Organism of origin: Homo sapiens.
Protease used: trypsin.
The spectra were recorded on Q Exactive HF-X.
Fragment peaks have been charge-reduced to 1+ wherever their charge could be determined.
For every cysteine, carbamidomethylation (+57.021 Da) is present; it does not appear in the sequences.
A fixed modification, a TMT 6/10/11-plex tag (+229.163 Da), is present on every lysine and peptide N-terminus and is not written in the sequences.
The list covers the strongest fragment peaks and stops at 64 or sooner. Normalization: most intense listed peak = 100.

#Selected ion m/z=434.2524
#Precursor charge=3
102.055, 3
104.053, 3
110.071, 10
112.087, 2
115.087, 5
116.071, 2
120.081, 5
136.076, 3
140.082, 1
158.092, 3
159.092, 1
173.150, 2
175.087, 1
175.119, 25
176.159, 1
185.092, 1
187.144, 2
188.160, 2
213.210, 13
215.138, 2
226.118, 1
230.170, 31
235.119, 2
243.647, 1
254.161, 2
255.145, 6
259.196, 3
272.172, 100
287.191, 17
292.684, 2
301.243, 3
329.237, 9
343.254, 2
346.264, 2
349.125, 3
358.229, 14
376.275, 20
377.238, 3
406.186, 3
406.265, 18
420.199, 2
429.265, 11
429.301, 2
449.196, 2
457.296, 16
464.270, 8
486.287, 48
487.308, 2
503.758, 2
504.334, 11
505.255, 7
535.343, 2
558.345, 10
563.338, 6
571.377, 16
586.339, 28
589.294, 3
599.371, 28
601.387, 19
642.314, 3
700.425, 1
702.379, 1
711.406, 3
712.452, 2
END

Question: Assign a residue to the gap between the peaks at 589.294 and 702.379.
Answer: gap=113.085; residue=leucine or isoleucine (L/I); residue mass=113.084

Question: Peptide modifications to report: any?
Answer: The answer is no.

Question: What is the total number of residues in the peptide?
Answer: The peptide has 10 residues.

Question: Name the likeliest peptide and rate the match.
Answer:
  QAGLLTTDPR [99%]

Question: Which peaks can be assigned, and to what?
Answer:
Imm-R-NH3	112.087
y1-NH3	158.092
y1	175.119
LT-CO internal	187.144
LT internal	215.138
intact tag	230.170
y2-H2O	254.161
y2-NH3	255.145
y2	272.172
b1	358.229
b2	429.265
b3	486.287
a4	571.377
y5	589.294
b4	599.371
y6	702.379
b5	712.452

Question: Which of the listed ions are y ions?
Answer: y1, y2, y5 and y6.

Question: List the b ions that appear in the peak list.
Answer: b1, b2, b3, b4 and b5.

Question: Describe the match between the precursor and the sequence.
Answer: Theoretical m/z 434.2523; mass error +0.3 ppm.